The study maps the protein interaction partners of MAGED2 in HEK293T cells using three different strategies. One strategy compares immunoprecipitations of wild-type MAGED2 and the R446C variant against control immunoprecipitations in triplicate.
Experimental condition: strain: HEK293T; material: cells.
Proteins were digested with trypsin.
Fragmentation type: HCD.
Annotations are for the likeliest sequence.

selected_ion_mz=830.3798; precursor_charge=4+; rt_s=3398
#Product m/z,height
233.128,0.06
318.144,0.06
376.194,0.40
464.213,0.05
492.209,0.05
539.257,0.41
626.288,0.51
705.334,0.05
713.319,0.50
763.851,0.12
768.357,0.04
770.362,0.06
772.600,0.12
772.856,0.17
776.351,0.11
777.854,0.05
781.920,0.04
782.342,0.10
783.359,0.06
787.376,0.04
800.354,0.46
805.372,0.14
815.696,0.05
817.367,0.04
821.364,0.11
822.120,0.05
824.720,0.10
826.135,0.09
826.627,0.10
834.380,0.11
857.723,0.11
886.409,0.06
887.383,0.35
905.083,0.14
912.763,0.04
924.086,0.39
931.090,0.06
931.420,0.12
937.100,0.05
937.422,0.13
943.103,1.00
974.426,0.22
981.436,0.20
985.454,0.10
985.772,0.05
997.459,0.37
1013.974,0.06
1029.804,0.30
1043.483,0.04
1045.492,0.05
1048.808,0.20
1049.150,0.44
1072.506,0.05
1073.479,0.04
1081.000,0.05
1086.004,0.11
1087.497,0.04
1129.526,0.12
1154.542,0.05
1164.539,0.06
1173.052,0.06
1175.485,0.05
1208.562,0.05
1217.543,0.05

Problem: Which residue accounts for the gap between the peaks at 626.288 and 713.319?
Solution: The observed gap, 87.031, agrees with the residue mass of serine (S), 87.032.

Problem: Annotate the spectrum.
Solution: 376.194 is y4, 539.257 is y5, 626.288 is y6, 713.319 is y7, 800.354 is y8, 887.383 is y9, 974.426 is y10, 1217.543 is y13, 981.436 is y20^2, 1045.492 is y21^2, 1081.000 is y22^2, 1154.542 is y23^2, 905.083 is y27^3, 924.086 is y28^3, 943.103 is y29^3, 997.459 is y30^3, 1029.804 is y31^3, 772.600 is y31^4, 1048.808 is y32^3, 492.209 is b5, 1129.526 is b23^2, 1173.052 is b24^2, 782.342 is y8-18, 1072.506 is y22-17^2, 783.359 is b16-17^2, 1164.539 is b24-17^2, 464.213 is a5, 318.144 is internal GPY, 772.856 is y31^4 13C, 1049.150 is y32^3 13C

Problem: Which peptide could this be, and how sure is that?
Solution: SSGPYGGGGQYFAKPQNQGGYGVSSSSSSYGSGR, very high